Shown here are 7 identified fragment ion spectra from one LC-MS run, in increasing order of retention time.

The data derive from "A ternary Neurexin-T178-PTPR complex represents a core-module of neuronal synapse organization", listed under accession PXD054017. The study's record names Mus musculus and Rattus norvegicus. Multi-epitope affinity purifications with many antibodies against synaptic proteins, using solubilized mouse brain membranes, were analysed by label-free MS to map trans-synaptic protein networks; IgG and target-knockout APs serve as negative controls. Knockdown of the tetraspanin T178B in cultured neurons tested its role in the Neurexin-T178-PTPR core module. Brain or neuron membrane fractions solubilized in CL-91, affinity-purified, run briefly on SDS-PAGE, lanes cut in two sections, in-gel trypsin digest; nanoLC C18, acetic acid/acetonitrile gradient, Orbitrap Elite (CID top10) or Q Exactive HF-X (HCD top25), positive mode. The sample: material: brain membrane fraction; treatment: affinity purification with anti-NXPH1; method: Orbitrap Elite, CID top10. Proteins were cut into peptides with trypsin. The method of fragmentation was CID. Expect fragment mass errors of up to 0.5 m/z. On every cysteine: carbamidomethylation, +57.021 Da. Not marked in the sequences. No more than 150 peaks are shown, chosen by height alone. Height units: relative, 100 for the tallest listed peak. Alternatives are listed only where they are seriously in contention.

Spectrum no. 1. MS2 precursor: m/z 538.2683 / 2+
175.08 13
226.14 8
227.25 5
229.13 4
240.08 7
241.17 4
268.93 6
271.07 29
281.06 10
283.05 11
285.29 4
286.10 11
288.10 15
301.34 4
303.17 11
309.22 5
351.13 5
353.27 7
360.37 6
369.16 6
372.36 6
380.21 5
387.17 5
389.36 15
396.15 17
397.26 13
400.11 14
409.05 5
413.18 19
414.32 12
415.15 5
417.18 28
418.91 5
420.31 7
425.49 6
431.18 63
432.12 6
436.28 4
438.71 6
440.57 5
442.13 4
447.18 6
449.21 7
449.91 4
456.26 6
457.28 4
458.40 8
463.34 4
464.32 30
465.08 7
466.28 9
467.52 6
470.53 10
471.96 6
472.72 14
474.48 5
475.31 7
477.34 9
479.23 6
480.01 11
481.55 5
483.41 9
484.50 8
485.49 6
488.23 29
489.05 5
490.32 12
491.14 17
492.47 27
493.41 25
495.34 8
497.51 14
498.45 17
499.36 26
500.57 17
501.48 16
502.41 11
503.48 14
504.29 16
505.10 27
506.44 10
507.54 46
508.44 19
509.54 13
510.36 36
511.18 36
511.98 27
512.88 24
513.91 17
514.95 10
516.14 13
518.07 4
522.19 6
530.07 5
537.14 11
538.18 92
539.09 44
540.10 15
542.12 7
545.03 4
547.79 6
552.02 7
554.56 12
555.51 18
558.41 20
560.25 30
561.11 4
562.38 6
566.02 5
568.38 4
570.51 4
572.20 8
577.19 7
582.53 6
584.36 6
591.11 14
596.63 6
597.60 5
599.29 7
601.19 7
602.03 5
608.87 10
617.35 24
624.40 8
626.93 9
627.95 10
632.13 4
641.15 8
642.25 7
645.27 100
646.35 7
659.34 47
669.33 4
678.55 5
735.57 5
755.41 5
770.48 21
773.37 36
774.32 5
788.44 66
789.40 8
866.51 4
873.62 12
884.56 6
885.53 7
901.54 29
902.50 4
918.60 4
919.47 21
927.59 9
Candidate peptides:
1. MREVEQQR	very high
Chemical formula: C42H74N16O15S
Explained intensity: 26%
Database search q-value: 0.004
Precursor neutral mass: 1074.522 Da
Order not fixed by the main ion series: none
Fragment assignments:
175.08  y1
271.07  b2-17
286.10  y2-17
288.10  b2
303.17  y2
400.11  b3-17
413.18  y3-18
417.18  b3
431.18  y3
432.12  y3 isotope
472.72  y7^2
560.25  y4
561.11  y4 isotope
645.27  b5
646.35  b5 isotope
659.34  y5
755.41  b6-18
773.37  b6
774.32  b6 isotope
788.44  y6
789.40  y6 isotope

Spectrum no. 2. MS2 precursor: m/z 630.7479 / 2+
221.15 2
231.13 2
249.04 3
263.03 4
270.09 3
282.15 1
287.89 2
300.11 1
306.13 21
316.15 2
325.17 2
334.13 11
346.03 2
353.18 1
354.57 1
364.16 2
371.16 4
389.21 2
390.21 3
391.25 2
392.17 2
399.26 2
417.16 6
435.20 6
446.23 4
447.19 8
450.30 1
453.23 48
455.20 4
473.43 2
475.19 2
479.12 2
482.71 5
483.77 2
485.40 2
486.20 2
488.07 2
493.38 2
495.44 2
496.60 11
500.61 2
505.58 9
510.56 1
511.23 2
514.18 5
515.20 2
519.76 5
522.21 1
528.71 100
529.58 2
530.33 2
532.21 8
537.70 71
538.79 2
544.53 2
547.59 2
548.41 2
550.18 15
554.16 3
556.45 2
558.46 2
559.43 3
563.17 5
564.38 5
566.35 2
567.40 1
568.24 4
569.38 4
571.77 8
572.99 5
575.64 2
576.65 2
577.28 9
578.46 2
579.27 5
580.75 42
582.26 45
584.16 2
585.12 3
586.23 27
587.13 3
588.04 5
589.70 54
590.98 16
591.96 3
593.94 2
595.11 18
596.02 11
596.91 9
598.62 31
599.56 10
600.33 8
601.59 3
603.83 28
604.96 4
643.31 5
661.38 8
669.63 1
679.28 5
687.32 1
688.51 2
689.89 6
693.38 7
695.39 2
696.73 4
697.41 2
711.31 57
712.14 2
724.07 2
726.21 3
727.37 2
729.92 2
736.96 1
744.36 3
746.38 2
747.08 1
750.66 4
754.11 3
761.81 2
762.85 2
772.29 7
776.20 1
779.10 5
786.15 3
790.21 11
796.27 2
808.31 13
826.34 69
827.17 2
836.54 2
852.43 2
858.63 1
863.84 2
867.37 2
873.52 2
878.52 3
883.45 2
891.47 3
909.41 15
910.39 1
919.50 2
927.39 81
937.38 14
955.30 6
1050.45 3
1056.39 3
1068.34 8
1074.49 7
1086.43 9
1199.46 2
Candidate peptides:
1. ADM[Oxidation]TDEEFMR	very high
Chemical formula: C50H77N13O21S2
Explained intensity: 56%
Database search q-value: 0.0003
Precursor neutral mass: 1259.481 Da
Order not fixed by the main ion series: none
Fragment assignments:
306.13  y2 or a3
334.13  b3
417.16  b4-18
453.23  y3
528.71  y8-18^2
532.21  b5-18
537.70  y8^2
550.18  b5
582.26  y4
586.23  y9-18^2
595.11  y9^2
679.28  b6
693.38  y5-18
711.31  y5
712.14  y5 isotope
790.21  b7-18
808.31  b7
826.34  y6
827.17  y6 isotope
909.41  y7-18
927.39  y7
937.38  b8-18
955.30  b8
1056.39  y8-18
1068.34  b9-18
1074.49  y8
1086.43  b9

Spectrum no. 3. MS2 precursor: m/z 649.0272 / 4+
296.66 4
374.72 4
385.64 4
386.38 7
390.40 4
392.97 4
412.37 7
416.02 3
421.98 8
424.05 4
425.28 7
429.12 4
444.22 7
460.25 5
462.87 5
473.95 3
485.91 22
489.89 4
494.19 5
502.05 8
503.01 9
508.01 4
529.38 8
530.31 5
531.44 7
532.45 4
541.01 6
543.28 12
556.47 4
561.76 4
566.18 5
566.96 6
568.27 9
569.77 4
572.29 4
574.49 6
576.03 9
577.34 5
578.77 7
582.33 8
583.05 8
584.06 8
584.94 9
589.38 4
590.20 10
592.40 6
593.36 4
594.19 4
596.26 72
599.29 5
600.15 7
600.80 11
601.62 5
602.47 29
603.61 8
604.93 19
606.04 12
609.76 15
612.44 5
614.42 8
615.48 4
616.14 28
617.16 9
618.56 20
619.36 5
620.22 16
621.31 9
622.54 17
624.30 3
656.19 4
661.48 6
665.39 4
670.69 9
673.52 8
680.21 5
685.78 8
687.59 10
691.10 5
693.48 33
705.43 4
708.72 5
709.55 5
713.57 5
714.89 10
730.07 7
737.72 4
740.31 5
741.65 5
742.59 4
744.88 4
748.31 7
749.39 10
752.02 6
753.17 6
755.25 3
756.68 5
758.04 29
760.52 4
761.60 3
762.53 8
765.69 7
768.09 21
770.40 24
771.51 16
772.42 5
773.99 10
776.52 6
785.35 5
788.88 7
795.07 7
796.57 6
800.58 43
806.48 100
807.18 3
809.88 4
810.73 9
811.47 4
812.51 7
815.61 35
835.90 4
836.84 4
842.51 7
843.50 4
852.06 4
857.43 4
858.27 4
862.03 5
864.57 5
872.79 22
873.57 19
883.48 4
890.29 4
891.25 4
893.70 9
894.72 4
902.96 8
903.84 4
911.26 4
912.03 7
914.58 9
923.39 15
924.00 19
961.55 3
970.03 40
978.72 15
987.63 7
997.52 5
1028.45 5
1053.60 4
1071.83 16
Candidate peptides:
1. SADCSVQTDDEDNADWEQPVRR	very high
Chemical formula: C103H157N33O44S
Explained intensity: 26%
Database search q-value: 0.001
Precursor neutral mass: 2592.080 Da
Order not fixed by the main ion series: S1-V6, D12-D15, W16-E17, Q18-R22
Fragment assignments:
485.91  y7^2
604.93  b11^2
616.14  y15^3
620.22  b6
621.31  b6 isotope
693.48  y11^2
748.31  b7
758.04  y12^2
806.48  y13-18^2 or y20-18^3
815.61  y13^2
872.79  y14^2
923.39  y15^2
970.03  b17^2

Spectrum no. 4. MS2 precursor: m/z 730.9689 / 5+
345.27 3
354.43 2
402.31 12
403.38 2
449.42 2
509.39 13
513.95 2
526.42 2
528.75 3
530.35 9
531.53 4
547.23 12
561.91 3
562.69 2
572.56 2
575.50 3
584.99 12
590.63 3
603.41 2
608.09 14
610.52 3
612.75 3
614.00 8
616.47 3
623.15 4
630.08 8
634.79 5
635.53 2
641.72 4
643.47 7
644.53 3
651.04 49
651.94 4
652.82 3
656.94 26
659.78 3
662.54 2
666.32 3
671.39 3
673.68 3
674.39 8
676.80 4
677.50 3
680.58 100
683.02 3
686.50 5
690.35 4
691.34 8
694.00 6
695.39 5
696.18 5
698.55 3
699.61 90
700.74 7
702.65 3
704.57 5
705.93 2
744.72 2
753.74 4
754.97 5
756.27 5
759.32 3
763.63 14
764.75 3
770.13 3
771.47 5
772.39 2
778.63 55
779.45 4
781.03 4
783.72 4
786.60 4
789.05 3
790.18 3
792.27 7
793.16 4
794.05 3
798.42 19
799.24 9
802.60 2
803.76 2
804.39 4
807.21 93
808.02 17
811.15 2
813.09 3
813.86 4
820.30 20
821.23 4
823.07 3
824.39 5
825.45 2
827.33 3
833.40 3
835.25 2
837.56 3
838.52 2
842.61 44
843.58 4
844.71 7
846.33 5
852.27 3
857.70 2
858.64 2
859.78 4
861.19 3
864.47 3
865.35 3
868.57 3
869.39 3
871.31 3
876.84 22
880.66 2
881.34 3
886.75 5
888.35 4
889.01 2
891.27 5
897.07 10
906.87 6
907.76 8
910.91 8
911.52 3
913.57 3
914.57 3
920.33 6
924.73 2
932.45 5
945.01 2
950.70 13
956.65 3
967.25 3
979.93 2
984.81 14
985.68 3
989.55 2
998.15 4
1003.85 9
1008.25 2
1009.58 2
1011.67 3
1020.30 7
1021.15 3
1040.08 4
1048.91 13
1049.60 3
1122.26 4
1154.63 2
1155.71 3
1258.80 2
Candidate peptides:
1. RRLPHNATTGYEELLSEAGPAEPTDSSGALQGGLR	very high
Chemical formula: C154H248N48O55
Explained intensity: 49%
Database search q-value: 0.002
Precursor neutral mass: 3649.808 Da
Order not fixed by the main ion series: R1-E13, S16-E17, P20-E22, P23-S27, G28-A29, G33-R35
Fragment assignments:
345.27  y3
402.31  y4
403.38  y4 isotope
530.35  y5
531.53  y5 isotope
630.08  y13^2
656.94  b17^3
680.58  b18^3
699.61  b19^3
763.63  b13^2
771.47  y8
772.39  y8 isotope
778.63  y16^2
807.21  y17^2
820.30  b14^2
842.61  y18^2
876.84  b15^2
950.70  y20^2
984.81  b17^2
1003.85  b29^3
1048.91  b19^2

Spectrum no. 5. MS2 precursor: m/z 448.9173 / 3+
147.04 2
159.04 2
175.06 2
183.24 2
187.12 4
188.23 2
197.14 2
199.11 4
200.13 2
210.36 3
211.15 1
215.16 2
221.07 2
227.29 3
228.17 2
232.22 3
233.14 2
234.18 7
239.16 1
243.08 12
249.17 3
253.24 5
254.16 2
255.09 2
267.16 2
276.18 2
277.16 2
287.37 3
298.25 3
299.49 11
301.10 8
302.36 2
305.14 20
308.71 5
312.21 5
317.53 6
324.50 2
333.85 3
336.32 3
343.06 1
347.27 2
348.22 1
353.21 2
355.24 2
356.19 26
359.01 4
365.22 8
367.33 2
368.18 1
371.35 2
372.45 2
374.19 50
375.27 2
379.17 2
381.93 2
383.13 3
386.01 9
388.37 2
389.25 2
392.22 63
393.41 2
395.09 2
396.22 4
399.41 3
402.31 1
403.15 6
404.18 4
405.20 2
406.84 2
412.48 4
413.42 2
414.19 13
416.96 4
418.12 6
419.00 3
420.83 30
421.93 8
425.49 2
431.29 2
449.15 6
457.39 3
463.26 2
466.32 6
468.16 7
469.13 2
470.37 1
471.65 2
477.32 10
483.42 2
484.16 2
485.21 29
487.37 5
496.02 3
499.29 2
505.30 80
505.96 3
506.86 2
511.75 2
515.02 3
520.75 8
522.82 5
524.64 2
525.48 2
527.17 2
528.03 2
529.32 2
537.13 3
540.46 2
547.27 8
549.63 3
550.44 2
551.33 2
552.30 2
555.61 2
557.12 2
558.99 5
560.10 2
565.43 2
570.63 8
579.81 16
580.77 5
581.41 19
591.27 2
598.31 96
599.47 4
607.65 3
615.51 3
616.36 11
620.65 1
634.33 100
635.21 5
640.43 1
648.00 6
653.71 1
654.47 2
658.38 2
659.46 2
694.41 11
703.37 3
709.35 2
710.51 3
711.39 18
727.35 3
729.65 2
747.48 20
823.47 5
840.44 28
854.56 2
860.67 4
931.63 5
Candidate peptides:
1. DANIALLELSASK	very high
Chemical formula: C58H101N15O21
Explained intensity: 66%
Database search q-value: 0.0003
Precursor neutral mass: 1343.730 Da
Order not fixed by the main ion series: D1-A2, S12-K13
Fragment assignments:
159.04  a2
187.12  b2
234.18  y2
243.08  b5^2
299.49  b6^2
301.10  b3
305.14  y3
356.19  b7^2
374.19  y7^2
392.22  y4
393.41  y4 isotope
396.22  b4-18
414.19  b4
420.83  b8^2
477.32  b9^2
485.21  b5
505.30  y5
522.82  y10^2
579.81  y11^2
598.31  b6
599.47  b6 isotope
616.36  y6-18
634.33  y6
635.21  y6 isotope
694.41  b7-17
711.39  b7
747.48  y7
840.44  b8
931.63  y9

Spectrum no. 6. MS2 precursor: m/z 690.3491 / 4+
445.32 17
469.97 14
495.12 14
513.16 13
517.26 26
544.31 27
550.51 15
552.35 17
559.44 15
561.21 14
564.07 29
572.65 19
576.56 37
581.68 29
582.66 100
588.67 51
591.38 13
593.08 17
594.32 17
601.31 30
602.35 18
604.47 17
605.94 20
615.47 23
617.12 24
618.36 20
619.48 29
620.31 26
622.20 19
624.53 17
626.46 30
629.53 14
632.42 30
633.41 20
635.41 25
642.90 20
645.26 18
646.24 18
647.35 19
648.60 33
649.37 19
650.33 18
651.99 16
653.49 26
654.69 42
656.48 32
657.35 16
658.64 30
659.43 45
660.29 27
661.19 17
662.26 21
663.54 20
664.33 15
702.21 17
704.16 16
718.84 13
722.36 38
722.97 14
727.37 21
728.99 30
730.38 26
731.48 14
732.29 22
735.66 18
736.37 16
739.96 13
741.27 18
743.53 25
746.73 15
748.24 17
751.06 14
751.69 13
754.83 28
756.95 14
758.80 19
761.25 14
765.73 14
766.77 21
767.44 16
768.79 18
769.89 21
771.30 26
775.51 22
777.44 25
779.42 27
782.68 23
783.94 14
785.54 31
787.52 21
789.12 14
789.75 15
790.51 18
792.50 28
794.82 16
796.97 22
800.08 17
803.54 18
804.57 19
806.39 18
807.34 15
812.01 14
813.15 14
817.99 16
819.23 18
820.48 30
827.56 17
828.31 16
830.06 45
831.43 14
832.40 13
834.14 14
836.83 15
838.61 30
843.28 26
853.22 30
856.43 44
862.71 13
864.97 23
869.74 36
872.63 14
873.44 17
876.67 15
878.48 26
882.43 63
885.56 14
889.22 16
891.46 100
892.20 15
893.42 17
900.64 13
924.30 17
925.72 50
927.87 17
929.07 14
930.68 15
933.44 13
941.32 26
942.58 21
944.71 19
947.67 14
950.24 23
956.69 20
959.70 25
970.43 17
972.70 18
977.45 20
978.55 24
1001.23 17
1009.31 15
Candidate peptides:
1. GSTPTSPYSVPQIAPLPSSTLCPICK	high
Chemical formula: C121H196N30O39S2
Explained intensity: 9%
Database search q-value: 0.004
Precursor neutral mass: 2757.367 Da
Order not fixed by the main ion series: G1-S9, P11-I13, A14-S18, S19-C22, P23-K26
Fragment assignments:
517.26  y4
658.64  b13^2
722.36  y13^2
878.48  b9
891.46  y7 or y16^2
925.72  b19-18^2
977.45  b10
978.55  y8

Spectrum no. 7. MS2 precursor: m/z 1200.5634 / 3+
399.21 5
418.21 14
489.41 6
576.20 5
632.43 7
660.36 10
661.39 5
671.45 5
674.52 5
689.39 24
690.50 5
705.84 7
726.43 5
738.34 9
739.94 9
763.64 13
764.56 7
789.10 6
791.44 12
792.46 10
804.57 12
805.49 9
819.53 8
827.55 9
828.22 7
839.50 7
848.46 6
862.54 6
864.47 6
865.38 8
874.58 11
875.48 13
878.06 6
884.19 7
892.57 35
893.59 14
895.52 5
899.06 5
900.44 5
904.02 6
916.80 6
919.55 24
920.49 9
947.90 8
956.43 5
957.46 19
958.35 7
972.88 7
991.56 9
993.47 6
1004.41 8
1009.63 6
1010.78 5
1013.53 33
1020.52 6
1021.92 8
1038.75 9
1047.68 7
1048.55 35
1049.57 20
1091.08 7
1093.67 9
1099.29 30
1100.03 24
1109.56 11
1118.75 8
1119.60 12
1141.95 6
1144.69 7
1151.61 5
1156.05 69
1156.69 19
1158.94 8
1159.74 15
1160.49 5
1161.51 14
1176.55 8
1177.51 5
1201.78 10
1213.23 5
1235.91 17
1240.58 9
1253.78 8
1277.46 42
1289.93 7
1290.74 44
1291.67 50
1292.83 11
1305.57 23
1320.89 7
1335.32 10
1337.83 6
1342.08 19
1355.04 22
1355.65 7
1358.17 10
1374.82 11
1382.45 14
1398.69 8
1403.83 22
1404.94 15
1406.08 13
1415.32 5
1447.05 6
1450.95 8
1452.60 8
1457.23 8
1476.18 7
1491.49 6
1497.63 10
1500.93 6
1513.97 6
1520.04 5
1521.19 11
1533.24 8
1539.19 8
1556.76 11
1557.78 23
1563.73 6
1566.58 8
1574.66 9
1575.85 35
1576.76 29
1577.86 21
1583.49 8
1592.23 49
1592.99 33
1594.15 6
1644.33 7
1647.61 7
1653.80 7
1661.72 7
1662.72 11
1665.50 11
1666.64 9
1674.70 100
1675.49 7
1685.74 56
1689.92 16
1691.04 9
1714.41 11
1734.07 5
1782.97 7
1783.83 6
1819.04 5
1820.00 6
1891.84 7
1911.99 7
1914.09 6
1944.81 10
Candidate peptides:
1. RPHSLSITPEAFDSDEELGDILEEDDSLAWGR	high
Chemical formula: C155H235N41O58
Explained intensity: 29%
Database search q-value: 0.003
Precursor neutral mass: 3598.668 Da
Order not fixed by the main ion series: R1-I7, P9-E10, A11-D13, S14-D15, G19-D20, L22-E23, S27-L28, W30-R32
Fragment assignments:
418.21  y3
489.41  y4
671.45  y6-18
689.39  y6
690.50  y6 isotope
726.43  b13^2
791.44  b7
804.57  y7
827.55  b15^2
874.58  b8-18
875.48  b8-17
892.57  b8
893.59  b8 isotope
919.55  y8
920.49  y8 isotope
1048.55  y9
1049.57  y9 isotope
1099.29  b20^2
1118.75  b10
1290.74  y11
1355.04  y24^2
1403.83  y12
1404.94  y12 isotope
1557.78  y14-18
1575.85  y14
1576.76  y14 isotope
1592.23  b29^2
1653.80  b15
1782.97  b16
1783.83  b16 isotope
1911.99  b17